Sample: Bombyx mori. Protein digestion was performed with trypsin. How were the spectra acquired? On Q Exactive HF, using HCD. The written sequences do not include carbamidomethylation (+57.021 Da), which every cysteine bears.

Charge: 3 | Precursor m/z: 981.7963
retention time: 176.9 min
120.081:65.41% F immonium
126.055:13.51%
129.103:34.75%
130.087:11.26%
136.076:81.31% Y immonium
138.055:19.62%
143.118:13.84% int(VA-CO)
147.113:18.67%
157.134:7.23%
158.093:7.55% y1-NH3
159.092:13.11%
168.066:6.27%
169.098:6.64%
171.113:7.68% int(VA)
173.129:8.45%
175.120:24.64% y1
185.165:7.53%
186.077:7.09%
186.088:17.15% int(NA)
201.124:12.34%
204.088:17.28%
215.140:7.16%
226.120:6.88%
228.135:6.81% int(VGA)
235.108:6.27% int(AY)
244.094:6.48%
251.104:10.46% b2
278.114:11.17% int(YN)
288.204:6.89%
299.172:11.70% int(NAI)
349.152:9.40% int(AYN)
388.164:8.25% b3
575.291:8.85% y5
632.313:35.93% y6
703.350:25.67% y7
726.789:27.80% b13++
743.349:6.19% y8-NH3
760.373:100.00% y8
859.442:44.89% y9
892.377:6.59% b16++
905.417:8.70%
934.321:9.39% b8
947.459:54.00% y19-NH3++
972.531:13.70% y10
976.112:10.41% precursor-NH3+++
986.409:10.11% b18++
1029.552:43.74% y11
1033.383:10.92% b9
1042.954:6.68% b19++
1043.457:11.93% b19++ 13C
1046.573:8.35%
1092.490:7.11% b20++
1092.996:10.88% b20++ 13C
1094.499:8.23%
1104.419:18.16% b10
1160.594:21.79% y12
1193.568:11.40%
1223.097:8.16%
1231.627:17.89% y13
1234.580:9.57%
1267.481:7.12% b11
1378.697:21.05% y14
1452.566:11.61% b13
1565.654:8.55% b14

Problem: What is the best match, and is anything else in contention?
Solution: YSHDSDNDVAYNAIFAMGLVGAGTNNAR
Probability: 99%
Close rivals: none close

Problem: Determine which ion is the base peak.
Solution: m/z 760.373 is identified as y8, representing the last 8 residues (GAGTNNAR), charge 1+.

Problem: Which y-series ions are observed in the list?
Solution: y1, y5, y6, y7, y8, y9, y10, y11, y12, y13 and y14.

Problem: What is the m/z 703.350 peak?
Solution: Identity of m/z 703.350: y7 - the last 7 residues (AGTNNAR), charge 1+.

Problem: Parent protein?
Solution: 26S proteasome non-ATPase regulatory subunit 2 (A0A8R1WNQ0), residues 728 to 755.